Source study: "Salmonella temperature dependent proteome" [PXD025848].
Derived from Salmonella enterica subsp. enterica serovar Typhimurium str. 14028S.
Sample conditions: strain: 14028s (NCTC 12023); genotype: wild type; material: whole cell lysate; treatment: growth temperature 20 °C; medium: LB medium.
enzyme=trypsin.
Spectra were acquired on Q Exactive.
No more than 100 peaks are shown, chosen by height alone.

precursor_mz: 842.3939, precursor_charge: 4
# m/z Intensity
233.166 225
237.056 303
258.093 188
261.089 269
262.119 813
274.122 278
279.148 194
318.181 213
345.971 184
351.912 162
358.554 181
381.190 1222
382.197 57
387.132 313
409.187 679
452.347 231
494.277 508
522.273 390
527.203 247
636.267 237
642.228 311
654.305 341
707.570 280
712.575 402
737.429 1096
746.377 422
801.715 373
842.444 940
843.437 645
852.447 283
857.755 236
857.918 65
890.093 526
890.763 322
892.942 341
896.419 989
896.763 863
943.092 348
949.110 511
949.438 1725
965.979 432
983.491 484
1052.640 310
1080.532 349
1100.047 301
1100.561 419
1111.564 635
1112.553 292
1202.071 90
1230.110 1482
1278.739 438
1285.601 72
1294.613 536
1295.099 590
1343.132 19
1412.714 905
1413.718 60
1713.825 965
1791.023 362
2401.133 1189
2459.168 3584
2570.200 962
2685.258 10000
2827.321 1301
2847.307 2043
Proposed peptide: GFGFIC(+57.02)PEGGGEDIFAHYSTIQMDGYRTLK
Match probability: 90%
Elemental formula: C151H220N38O46S2
Precursor mass error: -0.6 ppm
Order taken from the database: G1-G3, G9-I14, F15-Y18, S19-I21, G25-K30
Ion assignments: y24 (2685.258), y22 (2459.168), y22 2+ (1230.110), y25-H2O (2827.321), a4 (381.190), y6 (737.429), y23-H2O (2570.200), y12 (1412.714), b3 (262.119), b4 (409.187), y9 (1111.564), y23 2+ (1294.613), y25 3+ (949.110), a5 (494.277), y8 (983.491), y16 2+ (965.979), b5 (522.273), internal C(+57.02)PE (387.132), y7 (852.447), internal IC(+57.02) (274.122), internal GFI (318.181), internal C(+57.02)P (258.093), y23-H2O 2+ (1285.601), y12 iso1 (1413.718), a4 iso1 (382.197), y24 2+ (1343.132)